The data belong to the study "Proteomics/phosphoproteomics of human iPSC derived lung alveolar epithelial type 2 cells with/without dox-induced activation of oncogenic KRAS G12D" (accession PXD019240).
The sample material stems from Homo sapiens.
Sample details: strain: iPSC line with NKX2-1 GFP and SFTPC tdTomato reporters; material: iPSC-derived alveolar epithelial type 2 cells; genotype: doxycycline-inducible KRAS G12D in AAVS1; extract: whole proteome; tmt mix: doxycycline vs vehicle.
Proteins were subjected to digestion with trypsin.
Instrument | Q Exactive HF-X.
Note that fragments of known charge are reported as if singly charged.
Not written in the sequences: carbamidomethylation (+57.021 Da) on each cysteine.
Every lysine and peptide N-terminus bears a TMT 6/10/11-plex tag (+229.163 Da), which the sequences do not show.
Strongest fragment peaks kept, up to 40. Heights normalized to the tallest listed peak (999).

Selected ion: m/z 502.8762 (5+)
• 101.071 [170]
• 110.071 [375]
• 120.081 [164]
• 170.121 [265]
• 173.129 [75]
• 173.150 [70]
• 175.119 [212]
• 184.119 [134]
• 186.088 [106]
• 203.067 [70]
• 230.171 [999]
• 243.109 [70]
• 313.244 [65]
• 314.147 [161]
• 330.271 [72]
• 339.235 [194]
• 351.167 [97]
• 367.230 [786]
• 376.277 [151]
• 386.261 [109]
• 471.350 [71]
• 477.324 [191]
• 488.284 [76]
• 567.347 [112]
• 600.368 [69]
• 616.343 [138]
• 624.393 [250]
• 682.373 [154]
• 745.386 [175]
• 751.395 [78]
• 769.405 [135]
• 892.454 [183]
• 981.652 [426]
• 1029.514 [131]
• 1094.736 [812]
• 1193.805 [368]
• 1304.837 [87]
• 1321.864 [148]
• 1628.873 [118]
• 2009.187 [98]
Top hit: HLSDSINQKHFEQAIER [0.99]
Modified residues: only the fixed ones
Molecular formula: C104[13C]8H178N30[15N]2O33
Precursor error: +0.1 ppm
Intensity explained: 54%
Bonds covered: 11 of 16
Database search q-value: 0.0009
Species: Homo sapiens
Order not shown by the fragments: L2-S3, N7-K9, A14-E16
Fragment assignments:
• 101.071 [170] [immonium Q]
• 110.071 [375] [immonium H]
• 120.081 [164] [immonium F]
• 170.121 [265] [?]
• 173.129 [75] [?]
• 173.150 [70] [?]
• 175.119 [212] [y1]
• 184.119 [134] [b1++]
• 186.088 [106] [?]
• 203.067 [70] [?]
• 230.171 [999] [whole tag]
• 243.109 [70] [?]
• 313.244 [65] [?]
• 314.147 [161] [?]
• 330.271 [72] [?]
• 339.235 [194] [a1]
• 351.167 [97] [?]
• 367.230 [786] [b1]
• 376.277 [151] [?]
• 386.261 [109] [?]
• 471.350 [71] [?]
• 477.324 [191] [?]
• 488.284 [76] [y4]
• 567.347 [112] [b3]
• 600.368 [69] [internal NQK]
• 616.343 [138] [y5]
• 624.393 [250] [?]
• 682.373 [154] [b4]
• 745.386 [175] [y6]
• 751.395 [78] [b5-H2O]
• 769.405 [135] [b5]
• 892.454 [183] [y7]
• 981.652 [426] [?]
• 1029.514 [131] [y8]
• 1094.736 [812] [?]
• 1193.805 [368] [?]
• 1304.837 [87] [?]
• 1321.864 [148] [?]
• 1628.873 [118] [y11]
• 2009.187 [98] [?]